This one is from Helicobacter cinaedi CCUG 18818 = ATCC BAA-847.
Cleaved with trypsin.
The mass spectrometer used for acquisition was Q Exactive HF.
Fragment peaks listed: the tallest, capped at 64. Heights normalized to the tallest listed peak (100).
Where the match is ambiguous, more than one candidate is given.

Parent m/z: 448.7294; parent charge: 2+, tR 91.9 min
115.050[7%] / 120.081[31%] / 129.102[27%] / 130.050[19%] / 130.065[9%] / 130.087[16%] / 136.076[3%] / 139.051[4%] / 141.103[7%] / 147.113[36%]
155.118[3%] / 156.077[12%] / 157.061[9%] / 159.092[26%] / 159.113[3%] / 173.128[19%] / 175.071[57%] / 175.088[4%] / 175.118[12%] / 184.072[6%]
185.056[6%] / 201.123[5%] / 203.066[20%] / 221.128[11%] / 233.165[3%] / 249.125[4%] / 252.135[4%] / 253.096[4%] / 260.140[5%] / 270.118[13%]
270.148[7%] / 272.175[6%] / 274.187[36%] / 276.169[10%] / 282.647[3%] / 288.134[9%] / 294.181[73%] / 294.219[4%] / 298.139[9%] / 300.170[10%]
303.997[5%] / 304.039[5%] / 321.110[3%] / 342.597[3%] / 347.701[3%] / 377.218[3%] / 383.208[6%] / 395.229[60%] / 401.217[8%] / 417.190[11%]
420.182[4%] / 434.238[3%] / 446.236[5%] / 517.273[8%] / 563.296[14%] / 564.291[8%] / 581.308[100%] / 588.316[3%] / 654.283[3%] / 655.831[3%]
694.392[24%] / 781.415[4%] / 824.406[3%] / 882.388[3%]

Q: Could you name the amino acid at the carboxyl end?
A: K, lysine.

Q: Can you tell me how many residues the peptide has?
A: The peptide is 7 residues long.

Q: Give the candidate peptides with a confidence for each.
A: DSIWTFK
Est. probability: 99%

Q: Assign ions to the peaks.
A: y1 147.11 | y2 294.18 | y3 395.23 | y4 581.31 | y5 694.39 | y5²⁺ 347.70 | b2 203.07 | y1-H2O 129.10 | y1-NH3 130.09 | y2-H2O 276.17 | y3-H2O 377.22 | y4-H2O 563.30 | y4-NH3²⁺ 282.65 | b2-H2O 185.06 | b3-H2O 298.14 | a2 175.07 | internal SI-CO 173.13 | internal SI 201.12 | internal TF-CO 221.13 | internal TF 249.13 | internal WT-CO 260.14 | internal IW-CO 272.18 | internal WT 288.13 | internal IW 300.17 | internal IWT-H2O 383.21 | internal IWT 401.22 | imm F 120.08 | imm W 159.09

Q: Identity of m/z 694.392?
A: That's y5 at m/z 694.392, in other words the last 5 residues (IWTFK), charge 1+.

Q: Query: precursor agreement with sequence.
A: Since the calculated m/z is 448.7293, the error works out to +0.3 ppm.